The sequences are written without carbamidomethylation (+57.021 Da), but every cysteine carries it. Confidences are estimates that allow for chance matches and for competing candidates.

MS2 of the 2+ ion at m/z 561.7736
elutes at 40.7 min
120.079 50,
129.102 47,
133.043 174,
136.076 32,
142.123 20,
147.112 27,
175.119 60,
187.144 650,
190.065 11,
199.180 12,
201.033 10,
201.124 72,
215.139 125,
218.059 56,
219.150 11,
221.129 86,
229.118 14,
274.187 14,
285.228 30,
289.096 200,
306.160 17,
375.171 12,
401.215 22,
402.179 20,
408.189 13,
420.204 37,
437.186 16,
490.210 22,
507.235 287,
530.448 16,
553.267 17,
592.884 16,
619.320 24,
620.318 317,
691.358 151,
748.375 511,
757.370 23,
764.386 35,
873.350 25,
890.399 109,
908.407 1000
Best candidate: TLCGALSNMR
Estimated probability: 0.99
Chemical formula: C44H79N15O15S2 | Calculated mass: 1121.5321 Da | Protein match: Calcium-dependent protein kinase 1 (CDPK1, P62344) | Location: 339-348 | Neutral mass: 1121.533 Da | Residues whose order the peaks leave open: T1-L2
Explained peaks: 175.12 = y1 +R, 306.16 = y2 +M, 420.20 = y3 +N, 507.24 = y4 +S, 620.32 = y5 +L, 691.36 = y6 +A, 748.38 = y7 +G, 908.41 = y8 +C, 215.14 = b2 +TL, 375.17 = b3 +C, 490.21 = y4-17, 890.40 = y8-18, 187.14 = a2, 553.27 = parent-17(2+), 190.07 = internal CG-28, 201.12 = internal LS, 218.06 = internal CG, 289.10 = internal CGA, 402.18 = internal LCGA, 133.04 = immonium C(cam)

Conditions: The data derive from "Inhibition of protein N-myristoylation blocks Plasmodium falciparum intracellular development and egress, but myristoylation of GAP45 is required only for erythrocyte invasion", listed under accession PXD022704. The sample analysed here came from Plasmodium falciparum 3D7. Recorded for this sample: strain: 3D7; material: schizont-stage parasites (saponin-lysed infected erythrocytes); treatment: vehicle (DMSO); time: 11 hours labelling, 34 to 45 hours post-invasion; medium: RPMI 1640 with Albumax II; extract: YnMyr-labelled proteins, neutravidin enriched. The proteins had been digested by trypsin. Run on Q Exactive.